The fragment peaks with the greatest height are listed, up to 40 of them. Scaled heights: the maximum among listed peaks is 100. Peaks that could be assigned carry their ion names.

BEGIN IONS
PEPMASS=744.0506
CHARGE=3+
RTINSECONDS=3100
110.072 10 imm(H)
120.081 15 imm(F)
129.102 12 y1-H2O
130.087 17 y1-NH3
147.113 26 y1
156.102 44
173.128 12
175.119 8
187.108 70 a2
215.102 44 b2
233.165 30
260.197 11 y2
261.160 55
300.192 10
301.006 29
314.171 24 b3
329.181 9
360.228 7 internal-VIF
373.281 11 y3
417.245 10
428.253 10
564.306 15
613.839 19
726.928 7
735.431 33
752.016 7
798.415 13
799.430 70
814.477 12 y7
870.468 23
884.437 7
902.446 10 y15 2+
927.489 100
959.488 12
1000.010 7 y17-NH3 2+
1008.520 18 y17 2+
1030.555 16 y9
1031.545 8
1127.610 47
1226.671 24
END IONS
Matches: {"DVVIFHK(cm)DSTTDNNNVLIK": 0.35}
Neutral mass: 2229.130 Da

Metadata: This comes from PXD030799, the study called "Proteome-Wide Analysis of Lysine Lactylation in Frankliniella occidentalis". This one is from Frankliniella sp. BIOUG14947-G11. Conditions of this sample: material: whole insect; extract: anti-lactyllysine immunoaffinity enrichment. Protein digestion was performed with trypsin. The instrument was Q Exactive HF, and the fragmentation method was HCD.